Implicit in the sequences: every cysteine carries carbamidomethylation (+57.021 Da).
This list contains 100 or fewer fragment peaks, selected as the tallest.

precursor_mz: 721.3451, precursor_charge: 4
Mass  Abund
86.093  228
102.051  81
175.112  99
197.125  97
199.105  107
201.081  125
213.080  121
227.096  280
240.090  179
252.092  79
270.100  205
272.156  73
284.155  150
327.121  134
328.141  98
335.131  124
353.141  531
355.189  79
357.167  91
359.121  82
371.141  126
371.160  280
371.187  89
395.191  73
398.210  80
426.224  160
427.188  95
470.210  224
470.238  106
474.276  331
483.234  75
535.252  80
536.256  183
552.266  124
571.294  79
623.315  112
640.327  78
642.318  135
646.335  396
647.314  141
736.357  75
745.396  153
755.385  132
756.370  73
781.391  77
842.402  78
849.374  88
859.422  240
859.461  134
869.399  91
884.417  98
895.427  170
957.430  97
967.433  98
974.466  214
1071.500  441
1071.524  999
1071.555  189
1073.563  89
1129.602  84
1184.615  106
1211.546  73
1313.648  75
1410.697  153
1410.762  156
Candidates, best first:
1) (+42.01)-ASSTVPVSAAGSANETPEIPDNVGDWLR | 0.90
Calculated mass: 2881.3730 Da
Precursor error: -7.5 ppm
Intensity explained: 34%
Cleavages seen: 9 of 27
Measured neutral mass: 2881.351 Da
Peak assignments: 371.160 b4-H2O, 474.276 y3, 536.256 y9++, 552.266 PEIPD internal, 571.294 y4-H2O, 646.335 y5, 745.396 y6, 756.370 y13++, 842.402 y7-NH3, 869.399 y15-NH3++, 957.430 y8-NH3, 974.466 y8, 1071.524 y9, 1184.615 y10, 1313.648 y11, 1410.697 y12

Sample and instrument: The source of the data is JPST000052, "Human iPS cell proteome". The sample comes from Homo sapiens. The sample: strain: 201B7 (induced pluripotent stem cell line); material: cells. Protease for the digest: trypsin. Mass spectrometer: TripleTOF 5600.